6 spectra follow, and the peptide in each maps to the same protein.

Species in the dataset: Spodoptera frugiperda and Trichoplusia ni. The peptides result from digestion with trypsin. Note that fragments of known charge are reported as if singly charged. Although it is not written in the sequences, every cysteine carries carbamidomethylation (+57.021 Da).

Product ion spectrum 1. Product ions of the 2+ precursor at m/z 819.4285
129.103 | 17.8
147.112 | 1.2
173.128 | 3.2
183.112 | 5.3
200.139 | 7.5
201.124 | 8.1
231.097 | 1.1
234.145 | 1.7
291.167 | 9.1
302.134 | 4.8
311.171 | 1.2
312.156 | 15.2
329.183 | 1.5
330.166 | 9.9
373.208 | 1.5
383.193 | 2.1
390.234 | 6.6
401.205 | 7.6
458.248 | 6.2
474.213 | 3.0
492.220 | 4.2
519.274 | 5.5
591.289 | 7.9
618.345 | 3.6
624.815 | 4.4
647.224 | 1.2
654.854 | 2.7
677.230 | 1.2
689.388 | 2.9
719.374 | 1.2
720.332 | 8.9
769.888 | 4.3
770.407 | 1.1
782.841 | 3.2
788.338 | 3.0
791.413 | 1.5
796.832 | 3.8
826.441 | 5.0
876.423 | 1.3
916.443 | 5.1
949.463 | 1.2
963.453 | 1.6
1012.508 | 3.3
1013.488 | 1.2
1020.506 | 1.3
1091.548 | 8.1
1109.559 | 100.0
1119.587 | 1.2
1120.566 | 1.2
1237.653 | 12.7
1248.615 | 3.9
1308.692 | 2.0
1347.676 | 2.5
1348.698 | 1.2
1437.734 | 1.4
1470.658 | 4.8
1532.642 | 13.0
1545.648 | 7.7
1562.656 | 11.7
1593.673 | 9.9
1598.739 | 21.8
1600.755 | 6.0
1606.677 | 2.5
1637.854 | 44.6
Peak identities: 129.103 y1-H2O; 147.112 y1; 173.128 a2; 183.112 b2-H2O; 200.139 int. AK; 201.124 b2; 231.097 int. TE; 234.145 y2; 291.167 y3; 302.134 int. TEA; 311.171 int. EAK-H2O; 312.156 b3-H2O; 329.183 int. EAK; 330.166 b3; 373.208 y4-NH3; 383.193 b4-H2O; 390.234 y4; 401.205 b4; 492.220 int. PGEHA; 519.274 y5; 591.289 int. PGEHAV; 618.345 y6; 624.815 b12++; 654.854 y13++; 689.388 y7; 719.374 y14++; 769.888 y15++; 826.441 y8; 949.463 b9; 1012.508 y10; 1020.506 b10; 1091.548 y11-H2O; 1109.559 y11; 1119.587 b11; 1237.653 y12; 1248.615 b12; 1308.692 y13; 1347.676 b13; 1437.734 y14; 1637.854 p
Shortlist:
1. VTEAKPGEHAVEVGSK (prob. 0.99)

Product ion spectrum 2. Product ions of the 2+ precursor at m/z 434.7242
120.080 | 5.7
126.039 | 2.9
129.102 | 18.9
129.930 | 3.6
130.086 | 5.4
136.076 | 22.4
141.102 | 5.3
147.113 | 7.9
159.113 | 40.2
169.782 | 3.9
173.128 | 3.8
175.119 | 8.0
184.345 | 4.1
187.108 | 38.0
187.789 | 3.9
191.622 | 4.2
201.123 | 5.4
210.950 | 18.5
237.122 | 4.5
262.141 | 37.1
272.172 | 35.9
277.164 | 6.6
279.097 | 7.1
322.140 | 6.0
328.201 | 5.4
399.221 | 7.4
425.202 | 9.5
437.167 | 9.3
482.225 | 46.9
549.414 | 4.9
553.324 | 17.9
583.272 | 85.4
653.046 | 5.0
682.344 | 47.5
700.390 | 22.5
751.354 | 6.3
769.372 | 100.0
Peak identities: 129.102 y1-H2O; 130.086 y1-NH3; 136.076 imm Y; 147.113 y1; 159.113 a2; 173.128 int. VT-CO; 187.108 b2; 201.123 int. VT; 262.141 y2; 279.097 int. YD; 322.140 int. TGY; 425.202 y3; 437.167 int. TGYD; 482.225 y4; 583.272 y5; 682.344 y6; 769.372 y7
Shortlist:
1. VSVTGYDK (prob. 0.99)

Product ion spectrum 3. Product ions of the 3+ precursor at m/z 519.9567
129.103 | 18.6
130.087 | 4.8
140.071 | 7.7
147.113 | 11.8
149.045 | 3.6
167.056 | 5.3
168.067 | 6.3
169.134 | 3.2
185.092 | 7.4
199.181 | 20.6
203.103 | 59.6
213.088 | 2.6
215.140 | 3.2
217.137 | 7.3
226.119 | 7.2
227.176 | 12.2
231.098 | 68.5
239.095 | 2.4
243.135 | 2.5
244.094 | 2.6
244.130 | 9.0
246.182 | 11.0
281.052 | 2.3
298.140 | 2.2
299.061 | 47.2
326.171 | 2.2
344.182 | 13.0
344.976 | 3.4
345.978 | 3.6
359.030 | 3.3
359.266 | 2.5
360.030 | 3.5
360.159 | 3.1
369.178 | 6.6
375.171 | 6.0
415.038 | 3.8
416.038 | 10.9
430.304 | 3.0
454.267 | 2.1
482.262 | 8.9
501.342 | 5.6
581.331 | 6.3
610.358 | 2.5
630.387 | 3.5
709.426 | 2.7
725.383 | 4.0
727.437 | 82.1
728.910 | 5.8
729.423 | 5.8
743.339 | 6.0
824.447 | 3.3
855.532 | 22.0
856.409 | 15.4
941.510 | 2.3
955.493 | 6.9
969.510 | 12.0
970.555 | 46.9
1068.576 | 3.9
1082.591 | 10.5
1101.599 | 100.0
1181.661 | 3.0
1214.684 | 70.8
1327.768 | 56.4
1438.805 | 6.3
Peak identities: 129.103 y1-H2O; 130.087 y1-NH3; 147.113 y1; 199.181 int. II-CO; 203.103 a2; 213.088 b2-H2O; 215.140 int. EI-CO; 227.176 int. II; 231.098 b2; 243.135 int. EI; 244.130 int. DK; 246.182 y2; 298.140 int. PEA; 326.171 b3-H2O; 344.182 b3; 359.266 y3; 360.159 int. IMD; 369.178 int. PEAA; 375.171 int. MDK; 430.304 y4; 482.262 int. PEAAI; 501.342 y5; 581.331 int. PEAAIV; 630.387 y6; 709.426 y7-H2O; 727.437 y7; 728.910 y13++; 855.532 y8; 970.555 y9; 1101.599 y10; 1214.684 y11; 1327.768 y12; 1438.805 y13-H2O
Shortlist:
1. TEIIMDKPEAAIVK (prob. 0.99)

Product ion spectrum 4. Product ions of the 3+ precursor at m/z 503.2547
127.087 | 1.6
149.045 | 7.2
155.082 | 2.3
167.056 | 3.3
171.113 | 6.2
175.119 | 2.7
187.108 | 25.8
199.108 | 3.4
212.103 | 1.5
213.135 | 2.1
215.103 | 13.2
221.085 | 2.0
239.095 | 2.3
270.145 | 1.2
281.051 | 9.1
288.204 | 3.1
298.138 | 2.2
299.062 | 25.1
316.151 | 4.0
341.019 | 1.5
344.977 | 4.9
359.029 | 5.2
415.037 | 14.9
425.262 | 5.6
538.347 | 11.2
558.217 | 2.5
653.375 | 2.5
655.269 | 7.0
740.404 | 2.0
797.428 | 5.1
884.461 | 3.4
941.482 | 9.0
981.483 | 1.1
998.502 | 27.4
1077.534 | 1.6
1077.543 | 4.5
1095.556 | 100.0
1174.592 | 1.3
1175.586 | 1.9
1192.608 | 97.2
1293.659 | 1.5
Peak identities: 127.087 int. PG-CO; 155.082 int. PG; 171.113 int. TP-CO; 175.119 y1; 187.108 a2; 199.108 int. TP; 212.103 int. PGG; 213.135 y3++; 215.103 b2; 288.204 y2; 298.138 b3-H2O; 316.151 b3; 425.262 y3; 538.347 y4; 653.375 y5; 740.404 y6; 797.428 y7; 884.461 y8; 941.482 y9; 981.483 y10-NH3; 998.502 y10; 1077.543 y11-H2O; 1095.556 y11; 1174.592 y12-H2O; 1175.586 y12-NH3; 1192.608 y12; 1293.659 y13
Shortlist:
1. DVTPPGGSGSDLHLR (prob. 0.99)

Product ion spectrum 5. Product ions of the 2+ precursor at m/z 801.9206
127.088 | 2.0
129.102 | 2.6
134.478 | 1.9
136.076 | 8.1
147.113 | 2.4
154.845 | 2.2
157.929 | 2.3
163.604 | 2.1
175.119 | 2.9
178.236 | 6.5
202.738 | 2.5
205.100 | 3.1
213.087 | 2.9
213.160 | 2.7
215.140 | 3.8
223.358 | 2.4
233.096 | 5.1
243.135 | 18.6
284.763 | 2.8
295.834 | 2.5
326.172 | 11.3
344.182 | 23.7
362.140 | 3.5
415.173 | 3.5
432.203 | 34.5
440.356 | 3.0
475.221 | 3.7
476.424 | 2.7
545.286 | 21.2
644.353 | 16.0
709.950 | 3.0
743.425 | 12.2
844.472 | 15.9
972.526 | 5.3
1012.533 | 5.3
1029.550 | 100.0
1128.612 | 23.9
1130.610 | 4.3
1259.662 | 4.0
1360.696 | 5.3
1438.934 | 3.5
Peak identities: 175.119 y1; 205.100 int. TM-CO; 213.160 int. VL; 215.140 a2; 233.096 int. TM; 243.135 b2; 326.172 b3-H2O; 344.182 b3; 362.140 int. ETM; 415.173 y3-NH3; 432.203 y3; 475.221 b4; 545.286 y4; 644.353 y5; 743.425 y6; 844.472 y7; 972.526 y8; 1012.533 y9-NH3; 1029.550 y9; 1128.612 y10; 1259.662 y11; 1360.696 y12
Shortlist:
1. IETMVGQTVVLPCR (prob. 0.99)

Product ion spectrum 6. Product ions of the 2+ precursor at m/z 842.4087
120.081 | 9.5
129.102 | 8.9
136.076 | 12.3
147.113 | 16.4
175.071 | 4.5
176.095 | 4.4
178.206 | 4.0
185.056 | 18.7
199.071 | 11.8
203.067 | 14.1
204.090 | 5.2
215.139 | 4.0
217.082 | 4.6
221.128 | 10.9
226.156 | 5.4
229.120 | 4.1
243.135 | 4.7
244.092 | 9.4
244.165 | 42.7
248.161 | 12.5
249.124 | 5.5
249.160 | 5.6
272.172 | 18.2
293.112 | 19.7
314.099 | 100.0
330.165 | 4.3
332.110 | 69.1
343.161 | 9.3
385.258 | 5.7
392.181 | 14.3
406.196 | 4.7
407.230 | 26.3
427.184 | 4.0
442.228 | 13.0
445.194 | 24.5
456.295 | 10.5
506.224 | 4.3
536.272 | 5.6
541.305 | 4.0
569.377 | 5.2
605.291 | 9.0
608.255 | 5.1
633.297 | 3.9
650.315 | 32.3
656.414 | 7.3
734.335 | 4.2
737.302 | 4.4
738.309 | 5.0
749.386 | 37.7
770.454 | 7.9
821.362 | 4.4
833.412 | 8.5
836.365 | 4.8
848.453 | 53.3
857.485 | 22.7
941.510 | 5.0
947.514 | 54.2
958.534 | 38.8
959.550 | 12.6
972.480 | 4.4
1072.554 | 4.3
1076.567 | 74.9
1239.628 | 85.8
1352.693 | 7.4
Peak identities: 129.102 y1-H2O; 136.076 imm Y; 147.113 y1; 175.071 a2; 185.056 b2-H2O; 199.071 int. SE-H2O; 203.067 b2; 215.139 int. EL-CO; 217.082 int. SE; 226.156 y2-H2O; 229.120 int. EV; 243.135 int. EL; 244.092 int. NE; 244.165 y2; 293.112 int. YE; 314.099 b3-H2O; 330.165 int. SEL; 332.110 b3; 343.161 int. VNE; 392.181 int. YEV; 406.196 int. ELY; 407.230 y3; 427.184 b4-H2O; 442.228 int. VVNE; 445.194 b4; 506.224 int. VNEY; 536.272 y4; 608.255 b5; 633.297 y5-NH3; 650.315 y5; 737.302 b6; 749.386 y6; 833.412 p-H2O++; 836.365 b7; 848.453 y7; 947.514 y8; 1076.567 y9; 1239.628 y10; 1352.693 y11
Shortlist:
1. DSELYEVVVNEYPK (prob. 0.99)

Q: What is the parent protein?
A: Hemolin (LOC113500009, A0A7E5W7H7, Trichoplusia ni).